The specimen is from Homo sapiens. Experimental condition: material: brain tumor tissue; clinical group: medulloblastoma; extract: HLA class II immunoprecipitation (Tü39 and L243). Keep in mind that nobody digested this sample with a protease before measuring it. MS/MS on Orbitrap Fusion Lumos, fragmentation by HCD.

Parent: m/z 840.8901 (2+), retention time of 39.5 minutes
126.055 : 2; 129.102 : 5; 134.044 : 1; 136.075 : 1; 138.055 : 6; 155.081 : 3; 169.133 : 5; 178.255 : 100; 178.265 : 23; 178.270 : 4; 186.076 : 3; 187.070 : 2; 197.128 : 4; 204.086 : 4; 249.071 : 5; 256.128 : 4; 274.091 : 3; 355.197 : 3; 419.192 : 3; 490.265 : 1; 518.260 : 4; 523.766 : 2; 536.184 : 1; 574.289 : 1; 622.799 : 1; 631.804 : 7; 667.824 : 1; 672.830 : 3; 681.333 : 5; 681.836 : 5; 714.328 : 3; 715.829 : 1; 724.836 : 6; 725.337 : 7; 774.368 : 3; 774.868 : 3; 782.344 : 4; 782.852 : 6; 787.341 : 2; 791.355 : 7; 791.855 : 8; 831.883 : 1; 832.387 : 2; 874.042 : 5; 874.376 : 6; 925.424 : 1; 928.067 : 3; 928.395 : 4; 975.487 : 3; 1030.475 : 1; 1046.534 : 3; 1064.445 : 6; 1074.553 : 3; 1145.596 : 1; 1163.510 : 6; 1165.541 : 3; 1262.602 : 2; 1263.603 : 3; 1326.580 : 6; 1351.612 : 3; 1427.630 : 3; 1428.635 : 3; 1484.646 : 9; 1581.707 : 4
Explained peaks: 134.044 (y1+) | 136.075 (immonium Y) | 169.133 (a2+) | 197.128 (b2+) | 249.071 (y2+) | 256.128 (PGT internal) | 355.197 (b4+) | 419.192 (PGTY internal) | 490.265 (a5+) | 518.260 (b5+) | 536.184 (y5+) | 672.830 (b13-NH3++) | 681.333 (b13++) | 681.836 (b13++ M+1) | 774.368 (b15++) | 774.868 (b15++ M+1) | 782.344 (y15-H2O++) | 782.852 (y15-H2O++ M+1) | 791.355 (y15++) | 791.855 (y15++ M+1) | 831.883 (p-H2O++) | 832.387 (p-H2O++ M+1) | 1064.445 (y10+) | 1074.553 (b10+) | 1145.596 (b11+) | 1163.510 (y11+) | 1326.580 (y12+) | 1427.630 (y13+) | 1428.635 (y13+ M+1) | 1484.646 (y14+) | 1581.707 (y15+)
Putative IDs: {"VPGTYVTRAEATDADD": "99%"}
Formula: C70H109N19O29
Backbone bonds with an ion: 11 of 15
Species: Homo sapiens
Precursor neutral mass: 1679.766 Da
Stretches of unproven order: T7-E10, T12-D13